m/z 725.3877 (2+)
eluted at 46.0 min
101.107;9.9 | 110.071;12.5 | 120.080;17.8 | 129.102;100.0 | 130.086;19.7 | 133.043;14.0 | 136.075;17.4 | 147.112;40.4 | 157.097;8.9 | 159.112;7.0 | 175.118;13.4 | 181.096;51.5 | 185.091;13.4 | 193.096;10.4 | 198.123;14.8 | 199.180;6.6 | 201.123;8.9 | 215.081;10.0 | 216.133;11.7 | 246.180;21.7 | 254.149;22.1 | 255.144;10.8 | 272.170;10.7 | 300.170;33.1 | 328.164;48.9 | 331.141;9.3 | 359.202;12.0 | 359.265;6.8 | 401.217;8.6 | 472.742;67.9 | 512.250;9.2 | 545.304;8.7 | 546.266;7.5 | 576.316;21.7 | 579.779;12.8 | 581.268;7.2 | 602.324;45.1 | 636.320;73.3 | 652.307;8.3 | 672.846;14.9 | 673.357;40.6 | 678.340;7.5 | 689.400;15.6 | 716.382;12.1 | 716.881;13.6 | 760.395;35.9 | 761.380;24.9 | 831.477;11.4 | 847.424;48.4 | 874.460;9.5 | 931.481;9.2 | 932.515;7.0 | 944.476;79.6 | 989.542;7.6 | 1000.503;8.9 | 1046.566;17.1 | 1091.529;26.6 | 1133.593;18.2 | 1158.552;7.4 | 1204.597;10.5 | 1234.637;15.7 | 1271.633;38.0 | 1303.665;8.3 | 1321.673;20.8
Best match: KSTSGGTAALGC[Carbamidomethyl]LVK
Conf.: 99%
Elemental formula: C60H108N18O21S
Calculated monoisotopic mass: 1448.7657 Da
Precursor error: -3.4 ppm
Intensity explained: 36%
Cleavages seen: 13 of 14
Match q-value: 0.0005
Cleavage: one end was not made by the enzyme
Stretches of unproven order: none
Assigned peaks:
101.107;9.9 "a1" | 110.071;12.5 "unknown" | 120.080;17.8 "unknown" | 129.102;100.0 "y1-18" | 130.086;19.7 "y1-17" | 133.043;14.0 "imm. C(cam)" | 136.075;17.4 "unknown" | 147.112;40.4 "y1" | 157.097;8.9 "unknown" | 159.112;7.0 "unknown" | 175.118;13.4 "unknown" | 181.096;51.5 "unknown" | 185.091;13.4 "unknown" | 193.096;10.4 "unknown" | 198.123;14.8 "b2-18" | 199.180;6.6 "unknown" | 201.123;8.9 "unknown" | 215.081;10.0 "unknown" | 216.133;11.7 "b2" | 246.180;21.7 "y2" | 254.149;22.1 "unknown" | 255.144;10.8 "unknown" | 272.170;10.7 "unknown" | 300.170;33.1 "unknown" | 328.164;48.9 "unknown" | 331.141;9.3 "int(LGC[Carbamidomethyl])" | 359.202;12.0 "unknown" | 359.265;6.8 "y3" | 401.217;8.6 "unknown" | 472.742;67.9 "unknown" | 512.250;9.2 "unknown" | 545.304;8.7 "unknown" | 546.266;7.5 "b12^2" | 576.316;21.7 "y5" | 579.779;12.8 "unknown" | 581.268;7.2 "unknown" | 602.324;45.1 "unknown" | 636.320;73.3 "unknown" | 652.307;8.3 "unknown" | 672.846;14.9 "unknown" | 673.357;40.6 "unknown" | 678.340;7.5 "unknown" | 689.400;15.6 "y6" | 716.382;12.1 "precursor-18^2" | 716.881;13.6 "precursor-17^2" | 760.395;35.9 "unknown" | 761.380;24.9 "b9" | 831.477;11.4 "y8" | 847.424;48.4 "unknown" | 874.460;9.5 "b10" | 931.481;9.2 "b11" | 932.515;7.0 "y9" | 944.476;79.6 "unknown" | 989.542;7.6 "y10" | 1000.503;8.9 "unknown" | 1046.566;17.1 "y11" | 1091.529;26.6 "unknown" | 1133.593;18.2 "y12" | 1158.552;7.4 "unknown" | 1204.597;10.5 "b13" | 1234.637;15.7 "y13" | 1271.633;38.0 "unknown" | 1303.665;8.3 "b14" | 1321.673;20.8 "y14"

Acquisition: Organisms in this study: Mycobacterium tuberculosis and Homo sapiens. The sample: extract: FASP tryptic digest. Proteins were subjected to digestion with trypsin. Instrument: Q Exactive; fragmentation: HCD.